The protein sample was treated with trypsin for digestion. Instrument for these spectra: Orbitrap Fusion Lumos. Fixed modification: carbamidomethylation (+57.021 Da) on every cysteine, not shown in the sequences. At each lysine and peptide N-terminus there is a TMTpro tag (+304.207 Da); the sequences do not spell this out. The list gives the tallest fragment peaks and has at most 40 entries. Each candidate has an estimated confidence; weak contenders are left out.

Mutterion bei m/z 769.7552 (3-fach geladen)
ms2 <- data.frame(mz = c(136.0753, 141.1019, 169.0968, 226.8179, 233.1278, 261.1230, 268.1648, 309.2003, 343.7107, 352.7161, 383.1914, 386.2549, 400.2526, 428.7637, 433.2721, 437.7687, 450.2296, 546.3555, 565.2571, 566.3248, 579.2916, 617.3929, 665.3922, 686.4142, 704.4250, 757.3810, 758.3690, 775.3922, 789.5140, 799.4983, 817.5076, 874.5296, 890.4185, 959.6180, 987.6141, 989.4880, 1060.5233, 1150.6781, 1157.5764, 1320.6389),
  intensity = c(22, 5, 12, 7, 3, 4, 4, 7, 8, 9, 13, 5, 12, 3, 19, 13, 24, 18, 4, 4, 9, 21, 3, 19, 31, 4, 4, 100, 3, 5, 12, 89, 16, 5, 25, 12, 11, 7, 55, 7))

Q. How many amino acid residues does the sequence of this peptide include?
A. 19 residues.

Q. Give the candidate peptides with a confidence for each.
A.
  QIASLGIYPAVDPLDSTSR | secure, 99%

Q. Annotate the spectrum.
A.
136.0753: Imm-Y
141.1019: PA-CO internal
169.0968: PA internal
233.1278: YP-CO internal
261.1230: YP internal
268.1648: PAV internal
383.1914: PAVD internal
433.2721: b1
450.2296: y4
546.3555: b2
565.2571: y5
579.2916: y11^2
617.3929: b3
686.4142: b4-H2O
704.4250: b4
757.3810: y7-H2O
758.3690: y7-NH3
775.3922: y7
789.5140: a5
799.4983: b5-H2O
817.5076: b5
874.5296: b6
890.4185: y8
959.6180: a7
987.6141: b7
989.4880: y9
1060.5233: y10
1150.6781: b8
1157.5764: y11
1320.6389: y12

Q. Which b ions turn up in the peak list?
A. b1, b2, b3, b4, b5, b6, b7 and b8.

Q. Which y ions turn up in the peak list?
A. y4, y5, y7, y8, y9, y10, y11 and y12.

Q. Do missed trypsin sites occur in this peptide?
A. The peptide contains none.

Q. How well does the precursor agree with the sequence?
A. Calc. m/z 769.7554, error -0.2 ppm.